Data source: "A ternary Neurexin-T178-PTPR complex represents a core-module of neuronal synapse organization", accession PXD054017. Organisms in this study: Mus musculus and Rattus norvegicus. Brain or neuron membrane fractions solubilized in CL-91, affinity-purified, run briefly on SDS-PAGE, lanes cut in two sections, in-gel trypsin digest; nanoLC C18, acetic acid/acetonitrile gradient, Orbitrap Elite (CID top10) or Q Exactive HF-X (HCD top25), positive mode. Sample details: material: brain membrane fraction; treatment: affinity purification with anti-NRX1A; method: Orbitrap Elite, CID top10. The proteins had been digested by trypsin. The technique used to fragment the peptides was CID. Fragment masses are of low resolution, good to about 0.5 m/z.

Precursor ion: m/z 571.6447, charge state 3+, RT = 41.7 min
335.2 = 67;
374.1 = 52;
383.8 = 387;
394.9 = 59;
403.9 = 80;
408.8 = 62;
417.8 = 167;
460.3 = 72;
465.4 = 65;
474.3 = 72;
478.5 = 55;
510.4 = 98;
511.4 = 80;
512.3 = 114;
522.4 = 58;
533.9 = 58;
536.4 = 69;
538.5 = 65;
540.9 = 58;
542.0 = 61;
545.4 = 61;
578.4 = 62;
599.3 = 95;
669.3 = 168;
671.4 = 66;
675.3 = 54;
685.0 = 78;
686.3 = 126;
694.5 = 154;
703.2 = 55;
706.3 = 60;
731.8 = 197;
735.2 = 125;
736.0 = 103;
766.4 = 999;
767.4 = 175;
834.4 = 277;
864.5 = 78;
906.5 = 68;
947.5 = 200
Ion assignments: 335.2 (y5^2); 383.8 (y6^2); 417.8 (b7^2); 474.3 (b8^2); 578.4 (b5); 669.3 (y5); 706.3 (b6); 731.8 (y12^2); 766.4 (y6); 767.4 (y6 M+1); 834.4 (b7); 947.5 (b8)
Possible sequences:
1) IHDVIQQLPPPHYR (0.99)
PTMs: none; Chemical formula: C79H121N23O20; Precursor mass error: -2.1 ppm; Matched intensity: 57%; Cleavages seen: 6 of 13; Precursor neutral mass: 1711.912 Da